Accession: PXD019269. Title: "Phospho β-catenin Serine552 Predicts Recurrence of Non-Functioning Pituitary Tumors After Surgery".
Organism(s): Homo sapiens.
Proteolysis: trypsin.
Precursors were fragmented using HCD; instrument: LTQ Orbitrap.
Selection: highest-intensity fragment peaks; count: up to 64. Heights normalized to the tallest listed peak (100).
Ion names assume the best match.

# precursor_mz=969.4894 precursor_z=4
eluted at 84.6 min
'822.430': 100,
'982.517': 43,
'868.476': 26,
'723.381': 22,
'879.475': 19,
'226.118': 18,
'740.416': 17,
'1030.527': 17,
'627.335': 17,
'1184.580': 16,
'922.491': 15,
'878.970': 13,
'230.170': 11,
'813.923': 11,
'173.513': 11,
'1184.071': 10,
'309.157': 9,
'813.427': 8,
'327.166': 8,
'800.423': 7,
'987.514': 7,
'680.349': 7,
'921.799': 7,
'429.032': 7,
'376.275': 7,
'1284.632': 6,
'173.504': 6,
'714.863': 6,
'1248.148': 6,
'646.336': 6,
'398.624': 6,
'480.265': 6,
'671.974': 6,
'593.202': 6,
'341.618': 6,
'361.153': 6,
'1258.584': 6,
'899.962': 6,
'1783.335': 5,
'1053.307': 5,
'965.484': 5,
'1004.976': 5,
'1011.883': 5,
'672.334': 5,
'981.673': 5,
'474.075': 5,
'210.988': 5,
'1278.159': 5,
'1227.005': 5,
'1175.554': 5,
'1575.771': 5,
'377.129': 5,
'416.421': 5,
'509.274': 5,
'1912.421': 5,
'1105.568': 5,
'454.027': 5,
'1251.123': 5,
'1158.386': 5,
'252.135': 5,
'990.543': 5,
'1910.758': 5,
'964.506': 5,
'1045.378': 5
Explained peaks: y1 +K(+229.16) (376.28), y10^2 (723.38), y12^2 +PT (822.43), y13^2 +I (878.97), y14^2 +S (922.49), y16^2 +SE (1030.53), y18^2 +C(+57.02)F (1184.07), b2 +(+229.16)-YS (480.27), b3 +F (627.34), b4 +L (740.42), b5 +Q (868.48), b6 +N (982.52), y10-NH3^2 (714.86), y12-H2O^2 (813.43), y12-NH3^2 (813.92), y18-NH3^2 (1175.55), b6-H2O (964.51), b6-NH3 (965.48), internal PQ (226.12), internal PQT-H2O (309.16), internal PQT (327.17), internal SLC(+57.02) (361.15), tag ion (230.17), y13^2 iso1 (879.48), y18^2 iso1 (1184.58)
Peptide call: (+229.16)-YSFLQNPQTSLC(+57.02)FSESIPTPSNREETQQK(+229.16), 90%
Modifications: a TMT 6/10/11-plex tag on the N-terminus, carbamidomethylation on C12 and a TMT 6/10/11-plex tag on K29
Chemical formula: C163[13C]8H266N42[15N]2O56S
Calculated mass: 3873.9249 Da
Share of listed intensity explained: 65%
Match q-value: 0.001
Taxon: Homo sapiens
Residues whose order the peaks leave open: Y1-S2, P7-L11, C12-F13, S14-E15, P18-T19, P20-Q28